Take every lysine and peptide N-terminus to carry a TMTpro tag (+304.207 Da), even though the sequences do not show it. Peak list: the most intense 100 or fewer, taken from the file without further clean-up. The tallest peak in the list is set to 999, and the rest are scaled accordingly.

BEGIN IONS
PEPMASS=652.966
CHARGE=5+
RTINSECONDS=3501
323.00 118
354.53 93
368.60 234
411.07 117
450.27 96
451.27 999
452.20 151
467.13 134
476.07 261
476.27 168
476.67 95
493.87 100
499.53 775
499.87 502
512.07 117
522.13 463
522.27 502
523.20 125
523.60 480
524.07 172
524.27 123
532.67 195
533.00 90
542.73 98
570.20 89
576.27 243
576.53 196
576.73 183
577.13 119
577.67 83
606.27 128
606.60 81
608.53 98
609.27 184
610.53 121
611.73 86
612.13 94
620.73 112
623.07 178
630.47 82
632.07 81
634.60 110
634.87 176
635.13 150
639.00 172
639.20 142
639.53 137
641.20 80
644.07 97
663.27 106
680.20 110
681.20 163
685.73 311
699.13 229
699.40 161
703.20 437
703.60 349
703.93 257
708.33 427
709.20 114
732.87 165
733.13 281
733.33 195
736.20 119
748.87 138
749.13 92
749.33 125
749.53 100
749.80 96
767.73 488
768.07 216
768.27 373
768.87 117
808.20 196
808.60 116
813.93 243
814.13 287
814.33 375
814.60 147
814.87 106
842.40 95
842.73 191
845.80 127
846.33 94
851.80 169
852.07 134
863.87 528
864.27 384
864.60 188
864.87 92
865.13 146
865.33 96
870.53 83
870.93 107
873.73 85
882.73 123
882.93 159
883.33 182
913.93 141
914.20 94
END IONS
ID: NGFIQSLKDDPSQSTNVLGEAK (99%)
PTMs: only the fixed ones
Chemical formula: C124[13C]21H237N31[15N]6O46
Intensity explained: 22%
Backbone bonds with an ion: 8 of 21
Protein match: Immunoglobulin G-binding protein A (spa, P38507)
Taxon: Staphylococcus aureus
Observed mass: 3259.794 Da
Residues the ladder does not order: N1-G2, F3-I4, S6-K8, P11-L18, G19-E20
Fragment annotation: y1 (451.27), b10^2 (863.87), y2 (522.27), y12^2 (767.73), y4 (708.33), b5 (864.27), b2 (476.07), y14^2 (882.93), y1+i (452.20), y2+i (523.20), b4 (736.20), y4+i (709.20)

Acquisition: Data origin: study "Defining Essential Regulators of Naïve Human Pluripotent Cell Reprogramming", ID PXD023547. Sample: Homo sapiens. Sample details: material: pluripotent stem cell chromatin; extract: anti-PCGF3+5 chromatin immunoprecipitation (RIME). Protease used: trypsin. Instrument: Orbitrap Fusion Lumos; fragmentation: CID. Fragment m/z values are accurate only to about 0.5.